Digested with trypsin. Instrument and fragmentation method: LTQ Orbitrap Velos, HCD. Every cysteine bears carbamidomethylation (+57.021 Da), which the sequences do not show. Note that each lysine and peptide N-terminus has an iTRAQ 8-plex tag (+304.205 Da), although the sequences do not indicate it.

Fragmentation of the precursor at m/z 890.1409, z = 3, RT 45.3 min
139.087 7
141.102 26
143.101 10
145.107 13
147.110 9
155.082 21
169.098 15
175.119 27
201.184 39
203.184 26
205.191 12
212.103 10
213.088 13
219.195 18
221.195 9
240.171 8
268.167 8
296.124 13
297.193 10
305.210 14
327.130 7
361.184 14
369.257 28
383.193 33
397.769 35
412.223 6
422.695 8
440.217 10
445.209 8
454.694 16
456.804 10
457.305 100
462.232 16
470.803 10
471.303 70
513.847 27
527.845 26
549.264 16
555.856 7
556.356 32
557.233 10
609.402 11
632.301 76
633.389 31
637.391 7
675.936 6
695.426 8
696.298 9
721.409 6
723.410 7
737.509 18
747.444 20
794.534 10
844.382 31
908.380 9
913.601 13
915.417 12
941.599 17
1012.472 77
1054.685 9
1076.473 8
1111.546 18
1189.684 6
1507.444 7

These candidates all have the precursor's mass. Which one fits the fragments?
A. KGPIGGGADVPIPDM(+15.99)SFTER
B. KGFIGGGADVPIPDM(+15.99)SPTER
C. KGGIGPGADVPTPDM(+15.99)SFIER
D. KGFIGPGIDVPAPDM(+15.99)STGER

D = KGFIGPGIDVPAPDM(+15.99)STGER. Matched b and y ions stand at 6 for A, 10 for B, 6 for C and 19 for D.

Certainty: 99%
Labelled peaks: y1 (175.119), int(GPG) (212.103), int(IGP) (268.167), whole tag (305.210), y3 (361.184), b1^2 (369.257), int(PGID) (383.193), b2^2 (397.769), y8-64^2 (422.695), y4-17 (445.209), y8^2 (454.694), y4 (462.232), b3^2 (471.303), b4^2 (527.845), y5 (549.264), b5^2 (556.356), y6-64 (632.301), b7^2 (633.389), y6 (696.298), b1 (737.509), b9^2 (747.444), b2 (794.534), y8-64 (844.382), y8 (908.380), a3 (913.601), y9-64 (915.417), b3 (941.599), y10-64 (1012.472), b4 (1054.685), y10 (1076.473), y11-64 (1111.546)